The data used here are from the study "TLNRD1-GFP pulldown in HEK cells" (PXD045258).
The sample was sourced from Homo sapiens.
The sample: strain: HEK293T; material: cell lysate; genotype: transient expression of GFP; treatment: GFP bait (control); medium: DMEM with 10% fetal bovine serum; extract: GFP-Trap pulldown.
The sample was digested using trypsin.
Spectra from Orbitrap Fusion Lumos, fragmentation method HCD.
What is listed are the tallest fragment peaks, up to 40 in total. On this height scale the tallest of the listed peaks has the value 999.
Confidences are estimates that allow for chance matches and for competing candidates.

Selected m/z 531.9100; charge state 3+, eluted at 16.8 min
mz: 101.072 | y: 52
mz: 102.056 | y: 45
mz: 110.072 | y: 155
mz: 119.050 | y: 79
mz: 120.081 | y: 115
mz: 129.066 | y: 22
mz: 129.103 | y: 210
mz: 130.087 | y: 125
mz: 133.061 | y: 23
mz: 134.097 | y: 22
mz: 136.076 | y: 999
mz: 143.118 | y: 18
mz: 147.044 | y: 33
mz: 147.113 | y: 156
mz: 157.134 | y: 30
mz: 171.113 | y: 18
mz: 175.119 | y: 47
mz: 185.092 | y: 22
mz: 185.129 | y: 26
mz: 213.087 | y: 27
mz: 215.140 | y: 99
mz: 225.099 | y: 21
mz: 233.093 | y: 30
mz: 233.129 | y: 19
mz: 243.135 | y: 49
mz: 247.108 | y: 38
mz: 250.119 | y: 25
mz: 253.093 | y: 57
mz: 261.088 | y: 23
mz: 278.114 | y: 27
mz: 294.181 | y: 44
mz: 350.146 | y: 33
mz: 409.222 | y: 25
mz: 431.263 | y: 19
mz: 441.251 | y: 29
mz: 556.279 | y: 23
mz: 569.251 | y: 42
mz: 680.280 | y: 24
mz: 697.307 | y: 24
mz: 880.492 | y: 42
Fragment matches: y1 +K 147.113 | y2 +F 294.181 | y3 +F 441.251 | y4 +D 556.279 | y1-H2O 129.103 | y1-NH3 130.087 | a2 233.129 | internal PD-CO 185.092 | internal PD 213.087 | internal DH-CO 225.099 | internal DH 253.093 | internal PDH 350.146 | Imm-H 110.072 | Imm-F 120.081 | Imm-Y 136.076
Match: YPDHMKQ(deam)HDFFK - low